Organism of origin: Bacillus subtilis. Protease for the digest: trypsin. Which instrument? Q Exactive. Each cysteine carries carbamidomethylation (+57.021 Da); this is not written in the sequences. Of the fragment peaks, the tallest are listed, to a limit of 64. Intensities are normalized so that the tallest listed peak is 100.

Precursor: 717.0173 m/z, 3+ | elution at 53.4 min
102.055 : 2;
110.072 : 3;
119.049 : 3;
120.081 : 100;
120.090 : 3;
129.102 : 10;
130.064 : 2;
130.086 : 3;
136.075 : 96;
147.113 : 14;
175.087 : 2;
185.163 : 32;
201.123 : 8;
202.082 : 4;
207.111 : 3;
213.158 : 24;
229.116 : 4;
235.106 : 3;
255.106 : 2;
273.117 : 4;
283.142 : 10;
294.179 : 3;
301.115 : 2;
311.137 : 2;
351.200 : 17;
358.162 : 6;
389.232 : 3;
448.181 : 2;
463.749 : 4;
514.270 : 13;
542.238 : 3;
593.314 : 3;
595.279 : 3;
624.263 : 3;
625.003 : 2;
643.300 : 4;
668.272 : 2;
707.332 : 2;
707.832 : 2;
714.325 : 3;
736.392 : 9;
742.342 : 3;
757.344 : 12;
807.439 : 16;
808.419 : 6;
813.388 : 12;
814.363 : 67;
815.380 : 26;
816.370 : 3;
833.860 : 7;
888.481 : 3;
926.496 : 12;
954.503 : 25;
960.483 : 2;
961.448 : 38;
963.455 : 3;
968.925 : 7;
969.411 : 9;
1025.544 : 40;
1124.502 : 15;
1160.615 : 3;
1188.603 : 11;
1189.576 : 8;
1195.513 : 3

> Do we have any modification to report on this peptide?
No modification to report.

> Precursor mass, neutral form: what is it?
Take the m/z, subtract 1.00728, multiply what remains by 3, and you get 2148.030 Da.

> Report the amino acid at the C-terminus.
The residue is lysine (K).

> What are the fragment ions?
F immonium: 120.08
Y immonium: 136.08
y7: 814.36
b10: 1025.54
y8: 961.45
a2: 185.16
b9: 954.50
b2: 213.16
y3: 351.20
b8: 807.44
y9: 1124.50
y1: 147.11
y4: 514.27
y6: 757.34
b11: 1188.60
int YF-CO: 283.14
y1-H2O: 129.10
b7: 736.39
int VT: 201.12
y5: 643.30
int AY: 235.11
y2: 294.18
y1-NH3: 130.09
H immonium: 110.07
int AY-CO: 207.11
a11: 1160.62
int YF: 311.14
E immonium: 102.06
int GNE: 301.12
int FGNE: 448.18
y12 2+ isotope: 707.83
y12 2+: 707.33

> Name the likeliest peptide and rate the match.
VLVTAHDAFAYFGNEYGFK
Match confidence: near certain, 99%